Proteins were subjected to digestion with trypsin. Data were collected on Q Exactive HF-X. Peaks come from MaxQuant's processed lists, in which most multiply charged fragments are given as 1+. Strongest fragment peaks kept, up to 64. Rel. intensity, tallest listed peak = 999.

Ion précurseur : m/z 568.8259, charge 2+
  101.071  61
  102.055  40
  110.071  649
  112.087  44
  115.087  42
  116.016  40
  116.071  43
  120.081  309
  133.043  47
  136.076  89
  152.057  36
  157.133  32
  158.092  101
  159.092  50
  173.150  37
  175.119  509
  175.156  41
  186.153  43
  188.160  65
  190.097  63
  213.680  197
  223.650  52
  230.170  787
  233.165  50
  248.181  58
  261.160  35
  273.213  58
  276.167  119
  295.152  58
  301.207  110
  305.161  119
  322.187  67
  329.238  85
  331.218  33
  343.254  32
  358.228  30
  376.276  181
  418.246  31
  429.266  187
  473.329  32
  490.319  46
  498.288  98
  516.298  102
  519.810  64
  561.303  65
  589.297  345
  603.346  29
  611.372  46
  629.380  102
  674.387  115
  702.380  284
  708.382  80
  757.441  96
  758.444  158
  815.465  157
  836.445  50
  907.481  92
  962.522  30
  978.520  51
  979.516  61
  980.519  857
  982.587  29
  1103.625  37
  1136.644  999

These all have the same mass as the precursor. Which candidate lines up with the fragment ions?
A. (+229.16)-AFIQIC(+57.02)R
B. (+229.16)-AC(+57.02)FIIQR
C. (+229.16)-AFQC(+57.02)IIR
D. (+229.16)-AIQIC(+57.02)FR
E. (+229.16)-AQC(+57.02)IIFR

Answer: E
Matching the b and y ions to the spectrum gives 4 for A, 4 for B, 4 for C, 6 for D and 9 for E.

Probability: 0.99
Peaks accounted for:
1136.644: p
230.170: whole tag
175.119: y1
589.297: b3
120.081: immonium F
702.380: b4
429.266: b2
815.465: b5
305.161: y2-NH3
674.387: a4
301.207: b1
158.092: y1-NH3
708.382: y5
322.187: y2
561.303: a3
101.071: immonium Q
273.213: a1
836.445: y6
133.043: immonium C(cam)
112.087: immonium R-NH3
418.246: y3-NH3